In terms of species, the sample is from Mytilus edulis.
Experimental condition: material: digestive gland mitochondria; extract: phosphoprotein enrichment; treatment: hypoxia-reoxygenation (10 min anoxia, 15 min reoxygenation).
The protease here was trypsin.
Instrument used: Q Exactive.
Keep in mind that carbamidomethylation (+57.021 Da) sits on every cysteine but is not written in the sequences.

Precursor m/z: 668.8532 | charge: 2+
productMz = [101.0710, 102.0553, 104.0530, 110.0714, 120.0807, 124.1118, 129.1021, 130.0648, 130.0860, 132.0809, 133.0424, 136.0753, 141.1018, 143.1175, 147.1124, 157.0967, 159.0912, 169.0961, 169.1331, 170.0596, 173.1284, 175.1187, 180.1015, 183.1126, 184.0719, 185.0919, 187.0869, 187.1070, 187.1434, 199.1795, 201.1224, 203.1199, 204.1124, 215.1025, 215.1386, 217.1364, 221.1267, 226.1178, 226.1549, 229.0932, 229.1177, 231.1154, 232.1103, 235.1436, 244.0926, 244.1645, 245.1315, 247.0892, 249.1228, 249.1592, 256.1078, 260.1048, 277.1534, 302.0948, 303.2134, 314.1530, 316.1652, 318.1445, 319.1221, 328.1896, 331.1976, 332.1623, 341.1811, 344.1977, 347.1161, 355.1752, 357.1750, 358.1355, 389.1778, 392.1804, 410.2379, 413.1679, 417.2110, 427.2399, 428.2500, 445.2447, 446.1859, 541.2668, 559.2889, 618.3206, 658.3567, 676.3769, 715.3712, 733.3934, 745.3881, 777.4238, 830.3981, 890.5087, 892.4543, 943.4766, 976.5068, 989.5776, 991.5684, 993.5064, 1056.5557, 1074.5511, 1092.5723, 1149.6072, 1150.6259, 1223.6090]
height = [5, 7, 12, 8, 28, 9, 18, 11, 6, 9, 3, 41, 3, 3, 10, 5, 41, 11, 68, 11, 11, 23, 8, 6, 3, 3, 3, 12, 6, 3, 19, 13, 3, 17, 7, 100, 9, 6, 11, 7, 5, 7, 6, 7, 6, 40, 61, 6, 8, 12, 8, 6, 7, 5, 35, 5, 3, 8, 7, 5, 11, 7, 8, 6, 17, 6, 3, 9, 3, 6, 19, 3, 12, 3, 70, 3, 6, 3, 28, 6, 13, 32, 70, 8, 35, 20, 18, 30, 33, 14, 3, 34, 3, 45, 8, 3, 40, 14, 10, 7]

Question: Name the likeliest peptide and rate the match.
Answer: IMVTFSVMPSPK, probability 99%

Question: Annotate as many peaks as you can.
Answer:
104.05 imm. M
120.08 imm. F
129.10 y1-H2O
130.09 y1-NH3
147.11 y1
217.14 a2
226.15 y2-H2O
244.16 y2
245.13 b2
314.15 internal-MVT-H2O
318.14 internal-SVM
331.20 y3
332.16 internal-MVT
344.20 b3
410.24 y4-H2O
427.24 b4-H2O
428.25 y4
445.24 b4
559.29 y5
658.36 y6
745.39 y7
892.45 y8
993.51 y9
1074.55 y10-H2O
1092.57 y10
1223.61 y11
Probably co-isolated: VDLYVNNELLDPAEDKR, 3+, precursor 668.34. Ions: y1 175.12, b2 215.10, y2 303.21, y5 618.32, y6 715.37, y7 830.40, y8 943.48